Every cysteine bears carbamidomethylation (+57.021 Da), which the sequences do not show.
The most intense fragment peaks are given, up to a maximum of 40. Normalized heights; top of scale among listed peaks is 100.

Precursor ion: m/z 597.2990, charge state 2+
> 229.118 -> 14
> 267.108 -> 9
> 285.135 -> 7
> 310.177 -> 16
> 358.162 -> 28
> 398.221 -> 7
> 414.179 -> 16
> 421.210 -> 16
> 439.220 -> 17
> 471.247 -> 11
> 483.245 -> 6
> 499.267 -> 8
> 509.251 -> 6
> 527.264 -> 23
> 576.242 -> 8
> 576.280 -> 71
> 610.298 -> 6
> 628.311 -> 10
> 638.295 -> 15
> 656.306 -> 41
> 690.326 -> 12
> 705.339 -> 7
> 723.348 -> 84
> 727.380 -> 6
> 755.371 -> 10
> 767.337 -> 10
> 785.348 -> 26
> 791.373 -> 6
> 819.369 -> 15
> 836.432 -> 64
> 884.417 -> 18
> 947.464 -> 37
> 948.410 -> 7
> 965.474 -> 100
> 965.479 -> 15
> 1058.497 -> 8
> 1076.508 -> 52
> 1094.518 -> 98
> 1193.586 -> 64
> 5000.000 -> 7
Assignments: 310.18 y2 +YK; 439.22 y3 +E; 576.28 y4 +H; 723.35 y5 +F; 836.43 y6 +L; 965.47 y7 +E; 483.25 y7(2+); 1094.52 y8 +E; 229.12 b2 +VE; 358.16 b3 +E; 471.25 b4 +L; 755.37 b6 +FH; 884.42 b7 +E; 421.21 y3-H2O; 705.34 y5-H2O; 947.46 y7-H2O; 1076.51 y8-H2O; 727.38 a6; 1193.59 p; 267.11 internal-HE; 285.14 internal-FH; 398.22 internal-LFH; 414.18 internal-FHE; 527.26 internal-ELFH
Peptide call: VEELFHEYK, 0.99
Formula: C56H80N12O17; Theoretical neutral mass: 1192.5764 Da; Precursor mass error: +5.9 ppm; Intensity explained: 80%; Cleavages seen: 7 of 8; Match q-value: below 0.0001; Precursor neutral mass: 1192.583 Da; Order not shown by the fragments: Y8-K9

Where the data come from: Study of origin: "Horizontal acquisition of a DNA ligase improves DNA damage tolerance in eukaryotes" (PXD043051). The sample originates from Adineta vaga. The sample was digested using trypsin. Data were collected on timsTOF Pro.